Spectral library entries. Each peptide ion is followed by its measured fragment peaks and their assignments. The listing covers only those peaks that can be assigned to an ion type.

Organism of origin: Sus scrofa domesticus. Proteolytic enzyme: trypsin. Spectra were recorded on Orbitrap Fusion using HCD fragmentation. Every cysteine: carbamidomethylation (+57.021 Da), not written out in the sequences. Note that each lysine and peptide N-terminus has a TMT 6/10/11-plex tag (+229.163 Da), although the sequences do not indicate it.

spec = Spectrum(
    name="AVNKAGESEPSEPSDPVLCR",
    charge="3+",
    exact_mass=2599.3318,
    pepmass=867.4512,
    productMz=[169.134,175.119,197.128,230.170,273.212,274.122,282.108,296.124,300.119,301.208,314.135,318.123,335.150,372.280,400.276,431.207,436.292,448.233,471.812,500.321,514.318,564.842,608.359,613.245,627.328,644.354,663.874,664.374,672.879,721.404,764.920,820.441,820.936,829.442,861.446,861.776,943.464,969.991,978.997,1044.010,1077.054,1150.570,1159.534,1256.590,1344.743],
    h=[24,89,31,188,27,23,24,31,67,82,35,37,31,21,49,33,36,47,48,39,22,139,99,31,32,999,27,31,317,63,59,28,40,206,24,47,167,39,195,24,22,22,24,87,40],
    assignment=["int PV-CO","y(1)","int PV","cleaved tag","a(1)","int LC","int PSD-H2O","int SEP-H2O","int PSD","b(1)","int SEP","y(2)-NH3","y(2)","a(2)","b(2)","y(3)-NH3","b(4)++","y(3)","b(5)++","b(6)++","b(3)","b(7)++","b(8)++","int PSEPSD","y(5)-NH3","y(5)","b(9)-H2O++","b(9)-H2O++ 13C","b(9)++","b(10)++","b(11)++","b(12)-H2O++","b(12)-NH3++","b(12)++","precursor-H2O+++","precursor-NH3+++","y(8)","b(15)-H2O++","b(15)++","y(17)++","b(17)++","y(19)++","y(10)","y(11)","b(9)"]
)
Probability correct: 99%

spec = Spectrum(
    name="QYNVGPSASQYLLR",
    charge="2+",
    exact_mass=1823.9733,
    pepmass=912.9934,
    productMz=[136.075,158.092,175.119,230.170,288.203,330.233,358.229,493.296,521.291,635.335,706.407,734.401,791.423,904.479,1034.557,1091.582,1190.642,1304.697,1467.766],
    h=[108,98,521,999,131,159,309,76,146,278,96,171,148,169,92,285,88,79,69],
    assignment=["Imm-Y","y(1)-NH3","y(1)","cleaved tag","y(2)","a(1)","b(1)","a(2)","b(2)","b(3)","a(4)","b(4)","b(5)","precursor-NH3++","y(9)","y(10)","y(11)","y(12)","y(13)"]
)
Probability correct: 99%

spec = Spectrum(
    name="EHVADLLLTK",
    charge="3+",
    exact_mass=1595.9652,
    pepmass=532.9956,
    productMz=[110.071,230.170,248.639,286.139,298.173,331.217,333.692,359.212,376.275,391.205,423.198,447.747,459.312,468.276,477.323,496.271,567.344,572.397,590.407,595.340,666.376,703.490,781.403,816.571,866.491,894.487,1007.568],
    h=[38,244,112,31,172,19,115,113,251,999,15,48,15,53,457,528,23,28,331,75,33,85,345,13,18,74,14],
    assignment=["Imm-H","cleaved tag","b(2)++","int VAD","b(3)++","a(1)","b(4)++","b(1)","y(1)","b(5)++","int HVAD","b(6)++","y(2)-H2O","a(2)","y(2)","b(2)","a(3)","y(3)-H2O","y(3)","b(3)","b(4)","y(4)","b(5)","y(5)","a(6)","b(6)","b(7)"]
)
Probability correct: 99%

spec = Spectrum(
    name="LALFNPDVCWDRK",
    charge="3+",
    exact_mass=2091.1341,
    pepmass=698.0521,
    productMz=[120.081,159.091,185.092,213.087,230.170,266.692,315.259,343.254,376.275,386.296,414.291,499.379,515.349,527.374,532.376,546.794,630.375,652.834,653.334,674.442,709.855,760.491,783.386,783.889,788.484,816.449,839.934,875.448,976.483,1000.564,1075.544,1092.575,1304.656,1305.660],
    h=[227,113,43,116,999,258,156,289,382,51,332,44,47,337,100,503,90,53,56,226,44,54,67,70,298,76,68,105,82,146,51,58,71,74],
    assignment=["Imm-F","Imm-W","int PD-CO","int PD","cleaved tag","y(2)++","a(1)","b(1)","y(1)","a(2)","b(2)","a(3)","y(2)-NH3","b(3)","y(2)","y(6)++","y(3)-NH3","y(8)++","y(8)++ 13C","b(4)","y(9)++","a(5)","y(10)++","y(10)++ 13C","b(5)","y(4)-NH3","y(11)++","y(12)++","y(5)-NH3","b(7)","y(6)-NH3","y(6)","y(8)","y(8) 13C"]
)
Probability correct: 99%

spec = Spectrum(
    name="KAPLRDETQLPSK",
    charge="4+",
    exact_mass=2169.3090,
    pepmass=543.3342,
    productMz=[101.071,230.170,280.684,294.218,329.736,376.276,380.582,423.596,457.280,463.307,499.965,504.343,537.659,539.079,539.330,560.360,561.854,570.369,587.428,626.377,634.890,673.443,676.407,685.414,740.933,749.443,805.986],
    h=[38,408,241,54,54,358,62,79,54,456,412,37,54,51,45,999,72,58,35,96,66,50,86,183,82,510,86],
    assignment=["Imm-Q","cleaved tag","y(3)++","b(1)++","b(2)++","y(1)","b(6)+++","b(7)+++","b(8)+++","y(2)","b(9)+++","b(5)-NH3++","b(10)+++","precursor-NH3++++","precursor-NH3++++ 13C","y(3)","b(6)-NH3++","b(6)++","b(1)","b(7)-NH3++","b(7)++","y(4)","b(8)-H2O++","b(8)++","b(9)-NH3++","b(9)++","b(10)++"]
)
Probability correct: 99%